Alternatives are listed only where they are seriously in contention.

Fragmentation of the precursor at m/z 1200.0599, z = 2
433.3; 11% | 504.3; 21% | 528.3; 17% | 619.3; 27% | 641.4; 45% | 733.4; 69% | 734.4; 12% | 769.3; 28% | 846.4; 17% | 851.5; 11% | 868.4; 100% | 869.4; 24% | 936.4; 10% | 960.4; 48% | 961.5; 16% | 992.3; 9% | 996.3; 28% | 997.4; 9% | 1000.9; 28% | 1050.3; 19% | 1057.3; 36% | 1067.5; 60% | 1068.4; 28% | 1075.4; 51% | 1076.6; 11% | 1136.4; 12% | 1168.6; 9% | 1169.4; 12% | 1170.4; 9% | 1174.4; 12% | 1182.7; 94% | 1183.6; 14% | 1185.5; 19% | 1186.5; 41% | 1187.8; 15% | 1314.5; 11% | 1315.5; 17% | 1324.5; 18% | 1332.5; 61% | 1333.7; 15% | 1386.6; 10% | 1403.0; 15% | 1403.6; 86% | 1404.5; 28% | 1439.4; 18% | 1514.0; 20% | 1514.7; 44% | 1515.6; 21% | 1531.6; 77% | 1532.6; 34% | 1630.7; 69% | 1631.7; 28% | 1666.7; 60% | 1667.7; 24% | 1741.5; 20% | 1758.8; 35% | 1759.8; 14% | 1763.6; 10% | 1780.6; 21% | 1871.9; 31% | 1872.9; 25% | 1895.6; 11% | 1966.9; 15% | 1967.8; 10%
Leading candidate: [Carbamidomethyl]-NDLQLQVQAEQDNLNDAEER - 0.65 or ND[Carbamidomethyl]LQLQVQAEQDNLNDAEER - 0.05
Precursor neutral mass: 2398.105 Da
Peak assignments, taking the likeliest candidate: 433.3: y3+, 504.3: y4+, 528.3: b4+, 619.3: y5+, 641.4: b5+, 733.4: y6+, 734.4: y6+ iso1, 769.3: b6+, 846.4: y7+, 851.5: b7-NH3+, 868.4: b7+, 869.4: b7+ iso1, 936.4: y16++, 960.4: y8+, 961.5: y8+ iso1, 1057.3: y18++, 1067.5: b9+, 1068.4: b9+ iso1, 1075.4: y9+, 1076.6: y9+ iso1, 1168.6: a10+, 1185.5: y10-H2O+, 1314.5: y11-H2O+, 1315.5: y11-NH3+, 1332.5: y11+, 1333.7: y11+ iso1, 1386.6: y12-NH3+, 1403.6: y12+, 1404.5: y12+ iso1, 1514.7: y13-NH3+, 1515.6: y13-NH3+ iso1, 1531.6: y13+, 1532.6: y13+ iso1, 1630.7: y14+, 1631.7: y14+ iso1, 1666.7: b14+, 1667.7: b14+ iso1, 1758.8: y15+, 1759.8: y15+ iso1, 1871.9: y16+, 1872.9: y16+ iso1, 1966.9: b17+, 1967.8: b17+ iso1

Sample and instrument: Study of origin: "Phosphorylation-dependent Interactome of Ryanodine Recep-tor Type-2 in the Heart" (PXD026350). Species: Mus musculus. Recorded for this sample: material: heart ventricle lysate; treatment: no antibody (beads only). Proteins were subjected to digestion with trypsin. Spectra were acquired by CID fragmentation; the instrument was LTQ Orbitrap Discovery. Low-resolution MS/MS; allow 0.5 m/z on fragment masses.